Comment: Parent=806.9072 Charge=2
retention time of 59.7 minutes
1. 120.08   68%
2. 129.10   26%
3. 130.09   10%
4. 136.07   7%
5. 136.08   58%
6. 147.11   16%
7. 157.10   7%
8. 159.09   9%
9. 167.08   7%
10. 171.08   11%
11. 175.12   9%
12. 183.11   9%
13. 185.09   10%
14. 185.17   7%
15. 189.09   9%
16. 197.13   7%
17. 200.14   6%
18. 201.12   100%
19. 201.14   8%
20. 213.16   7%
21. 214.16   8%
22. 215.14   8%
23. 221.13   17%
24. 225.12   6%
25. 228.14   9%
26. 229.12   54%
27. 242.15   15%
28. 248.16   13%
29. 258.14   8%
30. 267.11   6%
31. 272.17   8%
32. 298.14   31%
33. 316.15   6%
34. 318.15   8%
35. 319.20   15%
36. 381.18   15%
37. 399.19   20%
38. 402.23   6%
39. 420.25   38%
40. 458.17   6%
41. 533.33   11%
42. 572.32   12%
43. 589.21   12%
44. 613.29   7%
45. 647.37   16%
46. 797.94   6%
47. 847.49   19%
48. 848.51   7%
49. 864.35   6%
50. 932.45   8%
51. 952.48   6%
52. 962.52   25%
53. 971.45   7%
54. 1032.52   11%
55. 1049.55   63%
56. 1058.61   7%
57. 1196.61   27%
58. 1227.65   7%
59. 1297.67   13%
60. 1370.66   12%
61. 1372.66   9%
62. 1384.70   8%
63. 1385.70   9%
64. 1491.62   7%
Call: DLSTFSDSLNITATK (secure)
Theoretical neutral mass: 1611.7992 Da; Error: +0.4 ppm; Share of listed intensity explained: 65%; Residues the ladder does not order: D1-L2, S8-L9
Annotation: Imm-F = 120.08, y1-H2O = 129.10, y1-NH3 = 130.09, y1 = 147.11, int ST-H2O = 171.08, int ST = 189.09, int IT-H2O = 197.13, int LN-CO = 200.14, a2 = 201.12, int IT = 215.14, int LN = 228.14, b2 = 229.12, y2 = 248.16, b3-H2O = 298.14, b3 = 316.15, y3 = 319.20, b4-H2O = 399.19, y4-H2O = 402.23, y4 = 420.25, y5 = 533.33, y6 = 647.37, y8 = 847.49, y9 = 962.52, y10-NH3 = 1032.52, y10 = 1049.55, y11 = 1196.61, y12 = 1297.67, y13 = 1384.70, y13 M+1 = 1385.70

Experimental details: Digestion enzyme: trypsin. Fragmentation type: HCD.